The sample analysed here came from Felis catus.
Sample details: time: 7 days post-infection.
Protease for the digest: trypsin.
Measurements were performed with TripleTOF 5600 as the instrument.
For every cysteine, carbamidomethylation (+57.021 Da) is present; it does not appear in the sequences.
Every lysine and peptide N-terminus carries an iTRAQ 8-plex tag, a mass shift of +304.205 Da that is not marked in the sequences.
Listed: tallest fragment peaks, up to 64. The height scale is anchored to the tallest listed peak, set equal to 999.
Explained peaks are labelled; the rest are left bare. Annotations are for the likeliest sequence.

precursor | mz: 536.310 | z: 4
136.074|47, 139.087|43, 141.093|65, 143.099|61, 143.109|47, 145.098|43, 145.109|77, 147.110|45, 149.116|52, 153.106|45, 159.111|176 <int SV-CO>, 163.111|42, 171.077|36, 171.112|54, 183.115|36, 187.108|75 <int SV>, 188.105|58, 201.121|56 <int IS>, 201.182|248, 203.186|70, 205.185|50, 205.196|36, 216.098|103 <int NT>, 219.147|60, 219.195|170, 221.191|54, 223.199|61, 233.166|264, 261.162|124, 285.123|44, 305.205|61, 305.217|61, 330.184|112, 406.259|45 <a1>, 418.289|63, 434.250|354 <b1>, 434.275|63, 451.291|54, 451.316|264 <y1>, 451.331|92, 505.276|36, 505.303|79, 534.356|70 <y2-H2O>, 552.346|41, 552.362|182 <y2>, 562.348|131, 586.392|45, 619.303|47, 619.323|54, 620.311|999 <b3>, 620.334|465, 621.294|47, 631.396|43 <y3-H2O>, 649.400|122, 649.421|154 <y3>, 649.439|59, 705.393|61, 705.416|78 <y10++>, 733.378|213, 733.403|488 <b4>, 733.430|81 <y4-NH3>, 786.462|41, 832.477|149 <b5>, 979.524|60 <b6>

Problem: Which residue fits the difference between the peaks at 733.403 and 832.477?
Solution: With a residue mass of 99.068, valine (V) matches the gap of 99.074.

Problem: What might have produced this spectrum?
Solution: EADLVFISVNTPTK
P(correct): 0.99